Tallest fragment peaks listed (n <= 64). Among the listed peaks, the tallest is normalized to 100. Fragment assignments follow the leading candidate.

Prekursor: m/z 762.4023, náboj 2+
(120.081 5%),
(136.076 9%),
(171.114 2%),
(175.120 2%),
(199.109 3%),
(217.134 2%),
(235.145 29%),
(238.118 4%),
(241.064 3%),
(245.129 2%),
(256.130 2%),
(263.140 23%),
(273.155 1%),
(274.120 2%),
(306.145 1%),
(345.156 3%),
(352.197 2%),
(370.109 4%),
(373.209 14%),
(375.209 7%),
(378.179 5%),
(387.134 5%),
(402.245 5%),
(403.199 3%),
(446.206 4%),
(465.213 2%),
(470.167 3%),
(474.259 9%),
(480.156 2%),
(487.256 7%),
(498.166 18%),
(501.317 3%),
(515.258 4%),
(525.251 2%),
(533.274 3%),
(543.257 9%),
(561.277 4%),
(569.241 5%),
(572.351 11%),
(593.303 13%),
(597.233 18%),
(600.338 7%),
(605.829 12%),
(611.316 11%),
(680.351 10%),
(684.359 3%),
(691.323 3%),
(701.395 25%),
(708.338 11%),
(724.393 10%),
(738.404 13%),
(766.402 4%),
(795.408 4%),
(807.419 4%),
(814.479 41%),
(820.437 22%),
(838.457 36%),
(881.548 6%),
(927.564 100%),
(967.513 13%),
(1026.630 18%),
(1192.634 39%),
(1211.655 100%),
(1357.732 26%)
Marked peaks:
- 175.120: y1
- 402.245: y4
- 501.317: y5
- 572.351: y6
- 701.395: y7
- 814.479: y8
- 927.564: y9
- 1026.630: y10
- 241.064: b2
- 370.109: b3
- 498.166: b4
- 597.233: b5
- 480.156: b4-H2O
- 470.167: a4
- 569.241: a5
Peptide: C[+39.9949]PEQVLIEAVGGIR (confidence 0.75); or anything else (confidence 0.25)

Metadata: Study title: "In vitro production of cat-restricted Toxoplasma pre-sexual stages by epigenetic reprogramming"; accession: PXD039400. Organisms in this study: Homo sapiens and Toxoplasma gondii RH. Experimental condition: strain: RH AP2XII-1 mAID / AP2XI-2 mAID; material: infected human foreskin fibroblast cells; genotype: AP2XII-1 and AP2XI-2 conditional double knockdown (auxin-inducible degron); treatment: indole-3-acetic acid (AP2 depletion); time: 48 h; medium: DMEM with 10% fetal bovine serum. Digest: trypsin. The measurements were made on Q Exactive HF.